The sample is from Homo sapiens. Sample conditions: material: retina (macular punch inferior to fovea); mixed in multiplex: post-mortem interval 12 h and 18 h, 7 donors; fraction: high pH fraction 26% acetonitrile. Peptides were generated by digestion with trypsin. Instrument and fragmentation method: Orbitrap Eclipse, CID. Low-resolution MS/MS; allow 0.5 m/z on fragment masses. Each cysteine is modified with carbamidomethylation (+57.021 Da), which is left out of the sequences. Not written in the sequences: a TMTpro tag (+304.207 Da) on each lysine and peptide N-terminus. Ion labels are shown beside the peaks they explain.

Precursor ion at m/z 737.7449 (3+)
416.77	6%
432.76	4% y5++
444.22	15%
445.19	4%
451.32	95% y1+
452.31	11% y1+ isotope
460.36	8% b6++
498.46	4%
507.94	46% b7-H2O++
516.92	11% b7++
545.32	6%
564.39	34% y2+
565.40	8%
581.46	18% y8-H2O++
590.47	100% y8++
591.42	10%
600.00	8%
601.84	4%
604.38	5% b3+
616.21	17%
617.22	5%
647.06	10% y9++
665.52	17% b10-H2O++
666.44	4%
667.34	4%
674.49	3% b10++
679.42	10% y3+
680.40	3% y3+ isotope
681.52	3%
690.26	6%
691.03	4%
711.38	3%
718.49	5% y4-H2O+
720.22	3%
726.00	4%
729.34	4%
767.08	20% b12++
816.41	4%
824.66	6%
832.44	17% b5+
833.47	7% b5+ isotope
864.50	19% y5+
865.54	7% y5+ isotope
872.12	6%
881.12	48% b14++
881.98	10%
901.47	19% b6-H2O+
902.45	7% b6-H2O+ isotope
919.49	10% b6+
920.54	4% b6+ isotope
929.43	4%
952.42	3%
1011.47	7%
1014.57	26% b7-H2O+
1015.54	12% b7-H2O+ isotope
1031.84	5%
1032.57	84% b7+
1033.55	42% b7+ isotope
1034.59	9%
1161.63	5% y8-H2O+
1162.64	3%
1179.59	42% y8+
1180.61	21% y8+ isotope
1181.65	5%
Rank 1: VEADLSLPSMQGDLK (0.45); else VEAEVSLPSMQGDLK (0.45)